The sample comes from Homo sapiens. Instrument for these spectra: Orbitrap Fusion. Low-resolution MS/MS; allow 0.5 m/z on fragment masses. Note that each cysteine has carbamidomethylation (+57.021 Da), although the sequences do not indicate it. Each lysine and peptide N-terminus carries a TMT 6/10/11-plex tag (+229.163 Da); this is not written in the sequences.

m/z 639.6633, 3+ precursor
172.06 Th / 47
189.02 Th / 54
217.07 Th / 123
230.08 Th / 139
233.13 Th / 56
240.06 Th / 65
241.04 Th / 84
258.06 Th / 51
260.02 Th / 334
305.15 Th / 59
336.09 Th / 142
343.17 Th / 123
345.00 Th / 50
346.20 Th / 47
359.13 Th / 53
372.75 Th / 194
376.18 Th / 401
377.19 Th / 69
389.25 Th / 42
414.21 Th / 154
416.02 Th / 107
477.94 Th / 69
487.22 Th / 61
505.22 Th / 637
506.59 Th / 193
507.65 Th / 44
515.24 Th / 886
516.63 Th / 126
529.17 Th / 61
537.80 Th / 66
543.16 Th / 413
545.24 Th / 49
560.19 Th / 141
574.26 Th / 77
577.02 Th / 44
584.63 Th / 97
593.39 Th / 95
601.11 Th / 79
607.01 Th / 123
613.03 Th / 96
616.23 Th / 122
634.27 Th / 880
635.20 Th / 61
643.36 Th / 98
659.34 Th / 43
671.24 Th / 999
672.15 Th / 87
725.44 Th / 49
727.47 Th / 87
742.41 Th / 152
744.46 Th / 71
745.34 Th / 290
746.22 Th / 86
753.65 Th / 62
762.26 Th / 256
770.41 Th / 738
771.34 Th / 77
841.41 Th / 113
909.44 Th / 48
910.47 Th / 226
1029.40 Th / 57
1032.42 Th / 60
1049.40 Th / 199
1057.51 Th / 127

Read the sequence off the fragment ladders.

The neutral mass of the precursor (m/z 639.6633, 3+) is 1915.968 Da.

y ions: C-terminus first, starting mass water plus a proton (19.018):
y1 376.18: +357.16 = K(+229.16)
y2 505.22: +129.04 = E
y3 634.27: +129.05 = E
y4 762.26: +127.99 = Q
y5 909.44: +147.18 = F
MH+ exceeds the last y ion by 1007.54, corresponding to an unresolved gap

b ladder, read from the N-terminal end, beginning with a proton (1.007):
b1 343.17: +342.16 = L/I with the terminal +229.16
b2 414.21: +71.04 = A
b3 543.16: +128.95 = E
b4 671.24: +128.08 = Q
b5 770.41: +99.17 = V
b6 841.41: +71.00 = A

Between the cleavages of b 841.41 and y 909.44, by the precursor mass: 167.13 = an unresolved gap

Partial sequence: LAEQVA(167.13 Da)FQEEK. Each L may be isoleucine.

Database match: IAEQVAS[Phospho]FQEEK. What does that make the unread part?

- S[Phospho]: calculated 166.998, observed 167.13
Its calculated mass is 1915.970 Da, and the precursor gives 1915.968.

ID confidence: firm, 99%
What each peak is: 336.09 b4(2+) | 343.17 b1 | 359.13 y1-17 | 376.18 y1 | 377.19 y1 isotope | 414.21 b2 | 487.22 y2-18 | 505.22 y2 | 515.24 a3 | 529.17 b8-98(2+) | 543.16 b3 | 574.26 y7(2+) | 593.39 b9-98(2+) | 607.01 precursor-98(3+) | 616.23 y3-18 | 634.27 y3 | 635.20 y3 isotope | 671.24 b4 | 672.15 b4 isotope | 742.41 a5 | 745.34 y4-17 | 746.22 y4-17 isotope | 762.26 y4 | 770.41 b5 | 841.41 b6 | 909.44 y5 | 910.47 b7-98 | 1049.40 y7-98 | 1057.51 b8-98